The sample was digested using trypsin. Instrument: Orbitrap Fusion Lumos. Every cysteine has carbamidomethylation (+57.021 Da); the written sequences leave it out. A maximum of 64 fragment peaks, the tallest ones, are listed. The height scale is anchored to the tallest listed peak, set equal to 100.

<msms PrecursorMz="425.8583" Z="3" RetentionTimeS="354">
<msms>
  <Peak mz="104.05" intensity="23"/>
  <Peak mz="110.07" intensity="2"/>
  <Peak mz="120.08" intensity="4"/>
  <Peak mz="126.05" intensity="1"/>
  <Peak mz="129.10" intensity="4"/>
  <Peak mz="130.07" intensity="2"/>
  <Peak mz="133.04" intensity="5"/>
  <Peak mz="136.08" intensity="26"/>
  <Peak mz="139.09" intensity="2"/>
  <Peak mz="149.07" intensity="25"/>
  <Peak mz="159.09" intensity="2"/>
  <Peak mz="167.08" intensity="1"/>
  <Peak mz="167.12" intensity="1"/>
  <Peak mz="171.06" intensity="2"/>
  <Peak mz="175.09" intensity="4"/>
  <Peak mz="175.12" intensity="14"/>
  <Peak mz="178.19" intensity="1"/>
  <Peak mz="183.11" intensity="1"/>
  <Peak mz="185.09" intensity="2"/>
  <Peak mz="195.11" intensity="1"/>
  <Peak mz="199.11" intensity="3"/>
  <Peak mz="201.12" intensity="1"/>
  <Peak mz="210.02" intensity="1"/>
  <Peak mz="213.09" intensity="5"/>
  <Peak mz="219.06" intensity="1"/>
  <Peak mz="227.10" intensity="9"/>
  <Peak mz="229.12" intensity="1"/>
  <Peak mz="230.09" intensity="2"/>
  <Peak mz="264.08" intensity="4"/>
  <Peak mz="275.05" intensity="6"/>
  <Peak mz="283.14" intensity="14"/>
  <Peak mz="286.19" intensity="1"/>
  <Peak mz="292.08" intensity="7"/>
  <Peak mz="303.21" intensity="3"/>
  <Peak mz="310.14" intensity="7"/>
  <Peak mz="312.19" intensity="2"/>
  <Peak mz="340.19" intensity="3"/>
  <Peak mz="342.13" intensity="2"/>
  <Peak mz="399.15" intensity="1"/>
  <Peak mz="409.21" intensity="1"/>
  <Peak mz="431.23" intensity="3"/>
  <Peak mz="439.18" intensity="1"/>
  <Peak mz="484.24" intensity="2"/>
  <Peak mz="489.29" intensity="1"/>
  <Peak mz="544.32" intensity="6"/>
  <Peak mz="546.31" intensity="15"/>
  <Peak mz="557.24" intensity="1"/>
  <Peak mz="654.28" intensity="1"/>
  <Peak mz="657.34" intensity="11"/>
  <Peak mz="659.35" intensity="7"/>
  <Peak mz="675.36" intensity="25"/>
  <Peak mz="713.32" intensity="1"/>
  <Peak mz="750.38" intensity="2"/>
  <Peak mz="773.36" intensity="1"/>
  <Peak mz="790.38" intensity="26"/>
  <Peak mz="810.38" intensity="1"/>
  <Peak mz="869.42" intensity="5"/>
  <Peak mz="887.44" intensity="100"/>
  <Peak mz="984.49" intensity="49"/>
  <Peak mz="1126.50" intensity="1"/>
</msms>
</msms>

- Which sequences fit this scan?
  MCPPDEGWKR
Confidence: 0.99

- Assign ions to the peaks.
  m/z 104.05: Imm-M
m/z 133.04: Imm-C(cam)
m/z 159.09: Imm-W
m/z 167.12: internal PP-CO
m/z 175.12: y1+
m/z 185.09: internal PD-CO
m/z 195.11: internal PP
m/z 213.09: internal PD
m/z 264.08: a2+
m/z 286.19: y2-NH3+
m/z 292.08: b2+
m/z 303.21: y2+
m/z 310.14: internal PPD
m/z 342.13: internal PDE
m/z 399.15: internal PDEG
m/z 439.18: internal PPDE
m/z 484.24: y8-NH3++
m/z 489.29: y3+
m/z 546.31: y4+
m/z 657.34: y5-H2O+
m/z 675.36: y5+
m/z 713.32: internal PDEGWK
m/z 773.36: y6-NH3+
m/z 790.38: y6+
m/z 869.42: y7-H2O+
m/z 887.44: y7+
m/z 984.49: y8+